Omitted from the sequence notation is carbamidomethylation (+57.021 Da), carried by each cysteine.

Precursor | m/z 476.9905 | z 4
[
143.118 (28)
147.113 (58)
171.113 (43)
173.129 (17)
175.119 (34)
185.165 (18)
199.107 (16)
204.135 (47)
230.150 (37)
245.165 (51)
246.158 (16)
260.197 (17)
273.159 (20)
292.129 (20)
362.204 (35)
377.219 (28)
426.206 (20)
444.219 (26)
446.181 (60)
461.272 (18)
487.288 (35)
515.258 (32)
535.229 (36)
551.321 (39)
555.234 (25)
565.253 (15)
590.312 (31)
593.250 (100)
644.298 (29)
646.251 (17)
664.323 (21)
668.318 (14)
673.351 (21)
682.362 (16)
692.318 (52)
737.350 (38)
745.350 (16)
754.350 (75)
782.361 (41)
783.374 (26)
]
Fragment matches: y_1 +R = 175.119 | y_2 +A = 246.158 | y_4 +CE = 535.229 | b_7 = 737.350 | y_5-17 = 646.251
Peptide call: NKEPNPGHLAIAQCEAR (probable)
Modifications: only the fixed ones | Theoretical neutral mass: 1903.9323 Da | Mass error: +0.3 ppm | Explained intensity: 11% | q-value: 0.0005 | Protein match: NAD-dependent protein deacylase sirtuin-5, mitochondrial (Sirt5, Q68FX9) | Protein positions: 111-127 | Measured neutral mass: 1903.933 Da | Order not fixed by the main ion series: N1-G7, H8-Q13, C14-E15
Likely co-fragmented peptide: SRAEAETMYQIK, charge 3, m/z 476.24; its peaks: y_1 = 147.113 | y_2 = 260.197 | b_4 = 444.219 | b_5 = 515.258 | y_4 = 551.321 | b_6 = 644.298 | y_5 = 682.362 | b_7 = 745.350

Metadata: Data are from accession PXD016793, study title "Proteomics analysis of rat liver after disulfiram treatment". Sample origin: Rattus norvegicus. Conditions of this sample: strain: Sprague-Dawley; material: liver; treatment: disulfiram; dose: 100 mg/kg body weight; medium: standard diet; time: 12 weeks. The peptides result from digestion with trypsin. How were the spectra acquired? On Q Exactive, using HCD.